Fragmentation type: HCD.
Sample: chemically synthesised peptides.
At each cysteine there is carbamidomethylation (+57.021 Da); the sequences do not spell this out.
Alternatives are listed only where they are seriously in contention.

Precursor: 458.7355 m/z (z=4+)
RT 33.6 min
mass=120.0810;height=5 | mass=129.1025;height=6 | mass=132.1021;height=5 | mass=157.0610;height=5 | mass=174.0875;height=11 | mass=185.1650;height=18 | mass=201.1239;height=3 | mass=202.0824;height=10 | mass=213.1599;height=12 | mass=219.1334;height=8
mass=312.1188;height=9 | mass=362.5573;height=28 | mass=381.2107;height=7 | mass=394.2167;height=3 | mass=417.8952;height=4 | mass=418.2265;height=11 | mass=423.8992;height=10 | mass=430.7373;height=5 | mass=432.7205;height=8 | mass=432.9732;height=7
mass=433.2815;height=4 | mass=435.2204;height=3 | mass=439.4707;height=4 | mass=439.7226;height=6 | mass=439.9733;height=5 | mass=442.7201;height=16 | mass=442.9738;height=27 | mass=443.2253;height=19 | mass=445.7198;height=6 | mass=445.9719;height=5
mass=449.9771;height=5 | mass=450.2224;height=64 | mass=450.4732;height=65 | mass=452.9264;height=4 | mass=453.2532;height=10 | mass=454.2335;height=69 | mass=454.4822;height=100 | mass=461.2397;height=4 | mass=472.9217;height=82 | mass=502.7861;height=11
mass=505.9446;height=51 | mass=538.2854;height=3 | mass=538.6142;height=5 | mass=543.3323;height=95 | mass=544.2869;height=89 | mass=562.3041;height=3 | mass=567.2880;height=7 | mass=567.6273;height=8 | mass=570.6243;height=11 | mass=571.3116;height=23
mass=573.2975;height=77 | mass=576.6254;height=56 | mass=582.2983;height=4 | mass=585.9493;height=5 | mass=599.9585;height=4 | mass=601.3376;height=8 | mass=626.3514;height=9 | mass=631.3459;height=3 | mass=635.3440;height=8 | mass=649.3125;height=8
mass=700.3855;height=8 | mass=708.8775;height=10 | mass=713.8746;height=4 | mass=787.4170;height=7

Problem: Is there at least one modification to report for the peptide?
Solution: No modification to report.

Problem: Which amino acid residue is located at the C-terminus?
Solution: Arginine, i.e. R.

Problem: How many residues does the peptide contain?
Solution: Peptide length = 15 residues.

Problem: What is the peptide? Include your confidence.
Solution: NSDVFQHVERIQGFR (almost certain, 98%)

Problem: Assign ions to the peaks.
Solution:
mz,ion
453.2532,y7^2
502.7861,y8^2
571.3116,y9^2
381.2107,y9^3
635.3440,y10^2
423.8992,y10^3
708.8775,y11^2
472.9217,y11^3
505.9446,y12^3
544.2869,y13^3
573.2975,y14^3
202.0824,b2
562.3041,y9-H2O^2
174.0875,a2
454.2335,parent-H2O^4
454.4822,parent-NH3^4
120.0810,immonium F